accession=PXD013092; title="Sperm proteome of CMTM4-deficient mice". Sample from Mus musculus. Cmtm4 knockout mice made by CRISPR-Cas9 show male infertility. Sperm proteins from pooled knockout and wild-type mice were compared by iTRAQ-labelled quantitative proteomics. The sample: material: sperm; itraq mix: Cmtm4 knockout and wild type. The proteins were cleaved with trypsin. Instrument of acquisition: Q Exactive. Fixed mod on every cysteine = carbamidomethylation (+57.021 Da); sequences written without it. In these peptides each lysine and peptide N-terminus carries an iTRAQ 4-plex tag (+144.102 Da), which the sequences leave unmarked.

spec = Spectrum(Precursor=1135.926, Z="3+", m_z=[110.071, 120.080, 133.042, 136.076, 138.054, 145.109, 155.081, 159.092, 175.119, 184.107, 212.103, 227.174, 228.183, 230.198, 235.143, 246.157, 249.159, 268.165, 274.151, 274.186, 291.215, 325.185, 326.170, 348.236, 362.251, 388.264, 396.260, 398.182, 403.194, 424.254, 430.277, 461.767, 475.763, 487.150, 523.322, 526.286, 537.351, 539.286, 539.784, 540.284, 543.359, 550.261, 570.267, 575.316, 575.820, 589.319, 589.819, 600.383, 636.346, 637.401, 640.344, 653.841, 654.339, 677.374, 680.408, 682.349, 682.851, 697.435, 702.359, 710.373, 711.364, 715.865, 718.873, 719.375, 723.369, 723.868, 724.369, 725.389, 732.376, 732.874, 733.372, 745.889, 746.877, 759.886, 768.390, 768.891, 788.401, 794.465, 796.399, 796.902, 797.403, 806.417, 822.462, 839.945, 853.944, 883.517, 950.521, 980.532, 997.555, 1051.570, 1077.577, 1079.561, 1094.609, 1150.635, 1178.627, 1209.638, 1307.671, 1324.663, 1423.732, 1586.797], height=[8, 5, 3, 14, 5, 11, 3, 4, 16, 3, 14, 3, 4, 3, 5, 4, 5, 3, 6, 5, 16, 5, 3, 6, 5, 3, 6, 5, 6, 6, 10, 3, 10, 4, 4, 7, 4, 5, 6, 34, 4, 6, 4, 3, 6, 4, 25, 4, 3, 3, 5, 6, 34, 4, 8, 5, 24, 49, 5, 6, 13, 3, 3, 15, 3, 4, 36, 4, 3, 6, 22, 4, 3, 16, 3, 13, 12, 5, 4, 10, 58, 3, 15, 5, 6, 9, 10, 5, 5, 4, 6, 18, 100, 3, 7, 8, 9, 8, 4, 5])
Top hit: EEFKQEVEGTAGLLYVDDPNWPGIGVVR
Conf.: 99%
Chemical formula: C149[13C]6H237N37[15N]2O47
Calculated monoisotopic mass: 3404.7496 Da
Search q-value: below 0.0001
Taxon: Mus musculus
Observed mass: 3404.756 Da
Stretches of unproven order: G25-V26
Peak annotations: {"1094.609": "y(10)", "797.403": "b(12)^2", "697.435": "y(7)", "724.369": "b(10)-H2O^2", "540.284": "b(6)^2", "654.339": "b(8)^2", "589.819": "b(7)^2", "682.851": "b(9)^2", "733.372": "b(10)^2", "1079.561": "b(6)", "759.886": "b(11)-H2O^2", "175.119": "y(1)", "822.462": "b(4)", "212.103": "int(PN)", "136.076": "immonium Y", "768.891": "b(11)^2", "788.401": "b(12)-H2O^2", "145.109": "tag ion", "430.277": "y(4)", "950.521": "b(5)", "475.763": "b(5)^2", "883.517": "y(8)", "1307.671": "b(8)", "1324.663": "y(12)", "1209.638": "y(11)", "680.408": "y(7)-NH3", "1178.627": "b(7)", "403.194": "b(2)", "853.944": "b(13)^2", "274.151": "b(1)", "424.254": "int(PGIGV)", "550.261": "b(3)", "1077.577": "y(10)-NH3", "1586.797": "y(14)", "997.555": "y(9)", "325.185": "int(PGIG)", "120.080": "immonium F", "274.186": "y(2)", "794.465": "a(4)", "980.532": "y(9)-NH3", "398.182": "int(PNW)", "1051.570": "a(6)", "1423.732": "y(13)", "543.359": "y(5)", "677.374": "int(EFKQ)", "600.383": "y(6)", "159.092": "immonium W", "246.157": "a(1)", "523.322": "int(PGIGVV)", "1150.635": "a(7)", "155.081": "int(PG)", "184.107": "int(PN-CO)", "227.174": "int(LL)", "268.165": "int(PGI)"}